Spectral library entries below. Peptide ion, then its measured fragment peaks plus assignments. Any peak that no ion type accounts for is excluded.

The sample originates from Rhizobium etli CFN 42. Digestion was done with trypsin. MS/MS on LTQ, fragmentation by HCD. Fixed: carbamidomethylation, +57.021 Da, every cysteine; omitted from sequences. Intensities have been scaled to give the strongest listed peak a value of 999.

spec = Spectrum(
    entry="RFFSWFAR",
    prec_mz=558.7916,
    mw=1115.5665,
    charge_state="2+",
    mass=[120.081,157.109,158.093,175.119,229.130,550.279,724.359,813.406,871.425,914.469,942.462,960.473],
    relInt=[279,149,132,840,112,999,231,177,211,183,294,419],
    annotation=["F immonium","y1-H2O","y1-NH3","y1","y2-NH3","p-NH3^2","b5","y6","b6","a7","b7","y7"]
)
Confidence: 0.99

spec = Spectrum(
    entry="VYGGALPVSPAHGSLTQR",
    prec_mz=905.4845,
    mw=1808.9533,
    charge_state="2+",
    mass=[110.072,175.119,235.144,284.161,299.172,349.152,420.225,448.220,483.761,527.276,533.310,561.307,625.337,661.363,681.881,798.425,966.513,1053.545,1152.616,1232.643,1249.667,1362.752,1547.831],
    relInt=[51,85,38,39,65,89,78,77,56,64,92,56,223,59,48,45,272,182,54,37,999,61,40],
    annotation=["H immonium","y1","a2","internal-PVS","internal-GGAL","internal-YGGA","a5","b5","y9^2","y10^2","a6","b6","y12^2","y6","y13^2","y7","y9","y10","y11","y12-NH3","y12","y13","y16"]
)
Confidence: 0.99

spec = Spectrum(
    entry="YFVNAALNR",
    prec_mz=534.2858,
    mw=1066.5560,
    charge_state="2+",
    mass=[120.081,136.076,175.119,283.145,311.140,402.246,473.285,544.321,658.365,757.434,904.503],
    relInt=[253,461,694,876,439,106,202,238,764,999,151],
    annotation=["F immonium","Y immonium","y1","a2","b2","y3","y4","y5","y6","y7","y8"]
)
Confidence: 0.99